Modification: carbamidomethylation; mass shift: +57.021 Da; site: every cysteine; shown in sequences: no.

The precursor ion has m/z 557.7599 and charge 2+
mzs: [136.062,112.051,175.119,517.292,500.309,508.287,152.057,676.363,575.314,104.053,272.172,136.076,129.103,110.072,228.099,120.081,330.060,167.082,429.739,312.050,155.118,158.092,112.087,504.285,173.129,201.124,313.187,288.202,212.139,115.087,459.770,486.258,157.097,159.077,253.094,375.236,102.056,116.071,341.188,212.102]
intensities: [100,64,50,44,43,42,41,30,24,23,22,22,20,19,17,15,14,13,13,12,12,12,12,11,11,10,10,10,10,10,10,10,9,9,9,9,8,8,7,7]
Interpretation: TGS(ph)LTAESLR, probability 0.99
Theoretical neutral mass: 1113.5067 Da
Intensity explained: 25%
Backbone bonds with an ion: 7 of 9
Source protein: Uncharacterized protein (NCU01349, Q1K7S9)
Neutral mass: 1113.505 Da
Order not fixed by the main ion series: T1-G2, S3-L4
Peak annotations:
y1 175.119
y6 676.363
y5 575.314
b3-H3PO4 228.099
y8-H3PO4^2 429.739
y1-NH3 158.092
imm. R-NH3 112.087
y4 504.285
y2 288.202
b2 159.077
y3 375.236
imm. E 102.056

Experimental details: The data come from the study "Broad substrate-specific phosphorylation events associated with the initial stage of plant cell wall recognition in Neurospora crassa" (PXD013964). Biological source: Neurospora crassa. Proteolysis was carried out with trypsin. Acquisition was done on Q Exactive.